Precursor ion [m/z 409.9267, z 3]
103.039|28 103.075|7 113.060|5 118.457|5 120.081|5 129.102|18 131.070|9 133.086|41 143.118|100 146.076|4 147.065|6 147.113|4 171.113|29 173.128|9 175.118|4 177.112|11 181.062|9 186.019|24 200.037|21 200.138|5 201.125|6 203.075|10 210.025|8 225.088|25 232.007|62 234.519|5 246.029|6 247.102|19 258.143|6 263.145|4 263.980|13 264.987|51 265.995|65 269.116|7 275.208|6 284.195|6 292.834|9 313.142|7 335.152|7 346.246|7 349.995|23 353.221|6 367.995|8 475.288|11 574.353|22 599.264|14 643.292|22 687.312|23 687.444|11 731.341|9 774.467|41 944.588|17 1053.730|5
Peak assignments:
mz,ion
147.113,y1
275.208,y2
346.246,y3
475.288,y4
574.353,y5
687.444,y6
774.467,y7
944.588,y9
171.113,b2
284.195,b3
129.102,y1-H2O
143.118,a2
258.143,GLS internal
Rank 1: GLLGLSLVEAKK (prob. 0.99)
Theoretical neutral mass: 1226.7598 Da | Protein's organism: Saccharomyces cerevisiae

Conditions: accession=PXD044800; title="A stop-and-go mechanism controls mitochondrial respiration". Taxon: Saccharomyces cerevisiae. Recorded for this sample: material: mitochondria. The digest was prepared with trypsin. What were the spectra measured on? Orbitrap Exploris 480.